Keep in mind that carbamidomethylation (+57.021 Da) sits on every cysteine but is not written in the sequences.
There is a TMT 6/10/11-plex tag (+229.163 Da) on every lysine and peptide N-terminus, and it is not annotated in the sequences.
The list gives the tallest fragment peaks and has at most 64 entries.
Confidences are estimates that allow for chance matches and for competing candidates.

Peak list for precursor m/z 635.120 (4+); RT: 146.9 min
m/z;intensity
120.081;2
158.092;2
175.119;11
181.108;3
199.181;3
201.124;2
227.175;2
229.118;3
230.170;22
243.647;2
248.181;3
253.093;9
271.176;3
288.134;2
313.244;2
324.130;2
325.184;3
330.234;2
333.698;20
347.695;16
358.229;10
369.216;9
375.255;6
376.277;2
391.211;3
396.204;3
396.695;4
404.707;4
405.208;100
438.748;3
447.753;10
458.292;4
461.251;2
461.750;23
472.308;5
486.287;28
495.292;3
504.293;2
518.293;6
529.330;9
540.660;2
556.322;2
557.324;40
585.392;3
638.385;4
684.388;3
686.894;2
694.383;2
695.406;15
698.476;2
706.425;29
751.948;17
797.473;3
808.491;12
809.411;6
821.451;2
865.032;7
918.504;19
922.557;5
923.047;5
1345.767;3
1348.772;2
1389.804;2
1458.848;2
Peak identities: 175.119 = y1 | 706.425 = y6 | 821.451 = y7 | 918.504 = y8 | 638.385 = y9²⁺ | 1389.804 = y10 | 695.406 = y10²⁺ | 751.948 = y11²⁺ | 808.491 = y12²⁺ | 865.032 = y13²⁺ | 358.229 = b1 | 486.287 = b2 | 557.324 = b3 | 694.383 = b4 | 347.695 = b4²⁺ | 809.411 = b5 | 405.208 = b5²⁺ | 461.750 = b6²⁺ | 518.293 = b7²⁺ | 540.660 = b10³⁺ | 158.092 = y1-NH3 | 271.176 = y2-NH3 | 686.894 = y10-NH3²⁺ | 396.204 = b5-H2O²⁺ | 396.695 = b5-NH3²⁺ | 330.234 = a1 | 458.292 = a2 | 529.330 = a3 | 199.181 = internal LL-CO | 201.124 = internal DL-CO | 227.175 = internal LL | 229.118 = internal DL | 253.093 = internal HD | 324.130 = internal AHD | 472.308 = internal NK | 585.392 = internal INK | 684.388 = internal NKPD | 698.476 = internal LINK | 120.081 = imm. F | 230.170 = intact tag
Top candidate: QQAHDLLINKPDGTFLLR 0.99
Formula: C109[13C]8H191N29[15N]2O31 | Explained intensity: 82% | Backbone bonds with an ion: 13 of 17 | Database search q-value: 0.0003 | Measured neutral mass: 2536.451 Da | Order not shown by the fragments: G13-L17

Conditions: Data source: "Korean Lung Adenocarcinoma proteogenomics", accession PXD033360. The sample under study is from Homo sapiens. Recorded for this sample: material: lung tissue; clinical group: never-smoker lung adenocarcinoma without EGFR or ALK alteration; extract: tryptic peptides, high-pH reversed-phase fraction, global proteome; fraction: 12. Protease: trypsin. Instrument: Q Exactive; fragmentation: HCD.